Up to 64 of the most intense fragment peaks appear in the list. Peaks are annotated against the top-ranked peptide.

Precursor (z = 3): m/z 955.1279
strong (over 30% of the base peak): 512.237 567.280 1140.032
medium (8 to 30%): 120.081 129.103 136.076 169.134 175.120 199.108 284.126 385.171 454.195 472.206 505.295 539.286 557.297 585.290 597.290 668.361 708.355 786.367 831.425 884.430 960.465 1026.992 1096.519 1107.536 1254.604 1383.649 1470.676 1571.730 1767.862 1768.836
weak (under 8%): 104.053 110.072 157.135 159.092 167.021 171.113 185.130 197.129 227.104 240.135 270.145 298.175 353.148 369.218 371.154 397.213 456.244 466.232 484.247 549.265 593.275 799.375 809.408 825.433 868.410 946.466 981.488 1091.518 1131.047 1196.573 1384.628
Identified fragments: {"y1": 175.120, "y4": 505.295, "y5": 668.361, "y6": 831.425, "y7": 960.465, "y8": 1107.536, "y9": 1254.604, "y10": 1383.649, "y11": 1470.676, "y12": 1571.730, "y12++": 786.367, "y14": 1767.862, "y14++": 884.430, "y17++": 1026.992, "y18++": 1091.518, "y19++": 1140.032, "y20++": 1196.573, "b2": 199.108, "b3": 270.145, "b4": 385.171, "b5": 472.206, "b6": 585.290, "b9": 868.410, "b10": 981.488, "b11": 1096.519, "y19-H2O++": 1131.047, "b5-H2O": 454.195, "b6-H2O": 567.280, "a2": 171.113, "a6": 557.297, "int. PV-CO": 169.134, "int. PV": 197.129, "int. PE": 227.104, "int. PAD": 284.126, "int. SIP": 298.175, "int. IPEG": 397.213, "int. PEGLD": 512.237, "imm(M)": 104.053, "imm(F)": 120.081, "imm(Y)": 136.076}
Matches: {"TPADSIPEGLDPVTSEFFEYYAMKR": "near certain"}
Elemental formula: C130H191N29O42S
Taxon: Methanococcus maripaludis
Order not fixed by the main ion series: T1-P2, P12-V13, A22-K24

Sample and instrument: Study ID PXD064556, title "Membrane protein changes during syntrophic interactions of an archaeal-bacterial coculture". The study covers Nitratidesulfovibrio vulgaris str. Hildenborough and Methanococcus maripaludis S2. Recorded for this sample: material: whole cells; medium: CCMA medium, anaerobic, 37 °C; time: stationary phase. Proteolysis was carried out with trypsin. Peptides were fragmented with HCD and the spectra were recorded on Orbitrap Exploris 480.